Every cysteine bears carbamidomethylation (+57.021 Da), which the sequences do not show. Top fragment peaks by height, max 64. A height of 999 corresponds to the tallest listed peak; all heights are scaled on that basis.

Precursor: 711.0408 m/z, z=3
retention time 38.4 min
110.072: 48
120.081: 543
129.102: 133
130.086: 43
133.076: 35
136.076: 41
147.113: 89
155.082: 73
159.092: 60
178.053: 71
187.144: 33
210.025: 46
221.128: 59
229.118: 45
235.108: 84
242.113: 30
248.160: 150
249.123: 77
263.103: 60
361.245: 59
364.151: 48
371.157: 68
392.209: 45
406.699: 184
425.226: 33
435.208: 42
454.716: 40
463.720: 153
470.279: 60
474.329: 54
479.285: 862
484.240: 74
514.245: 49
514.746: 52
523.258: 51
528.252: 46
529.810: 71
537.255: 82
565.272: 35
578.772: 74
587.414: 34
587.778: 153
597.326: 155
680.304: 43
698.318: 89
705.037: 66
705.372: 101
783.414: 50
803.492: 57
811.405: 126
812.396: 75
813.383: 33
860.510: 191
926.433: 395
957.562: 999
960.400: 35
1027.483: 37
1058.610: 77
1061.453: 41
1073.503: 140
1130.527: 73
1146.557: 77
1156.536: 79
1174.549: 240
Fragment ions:
* 147.113 = y(1)
* 248.160 = y(2)
* 361.245 = y(3)
* 474.329 = y(4)
* 587.414 = y(5)
* 803.492 = y(7)
* 860.510 = y(8)
* 957.562 = y(9)
* 479.285 = y(9)++
* 1058.610 = y(10)
* 529.810 = y(10)++
* 425.226 = b(5)
* 698.318 = b(8)
* 811.405 = b(9)
* 926.433 = b(10)
* 463.720 = b(10)++
* 1073.503 = b(11)
* 537.255 = b(11)++
* 1174.549 = b(12)
* 587.778 = b(12)++
* 129.102 = y(1)-H2O
* 130.086 = y(1)-NH3
* 470.279 = y(9)-H2O++
* 454.716 = b(10)-H2O++
* 528.252 = b(11)-H2O++
* 1156.536 = b(12)-H2O
* 578.772 = b(12)-H2O++
* 783.414 = a(9)
* 1146.557 = a(12)
* 705.037 = precursor-H2O+++
* 155.082 = internal GP
* 221.128 = internal FT-CO
* 229.118 = internal ID
* 235.108 = internal DF-CO
* 242.113 = internal PGS
* 249.123 = internal FT
* 263.103 = internal DF
* 364.151 = internal DFT
* 371.157 = internal PGSE
* 484.240 = internal PGSEL
* 597.326 = internal PGSELL
* 120.081 = imm F
* 705.372 = precursor-H2O+++ isotope
Best hit: GGPGRDGTIDFTPGSELLITK 99%
Modifications: none | Elemental formula: C93H151N25O32 | Theoretical neutral mass: 2130.0957 Da | Precursor mass error: +2.3 ppm | Explained intensity: 84% | Bond coverage: 13 of 20 | Protein: Unconventional myosin-Ic (MYO1C, O00159) | Protein positions: 1027-1047 | Protein's organism: Homo sapiens

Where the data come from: Sample source (organism): Homo sapiens. The sample: strain: HUVEC; material: endothelial cell lysate immunoprecipitate; method: nanoLC-MS/MS Q Exactive, label-free DDA. Fragmentation was carried out by HCD.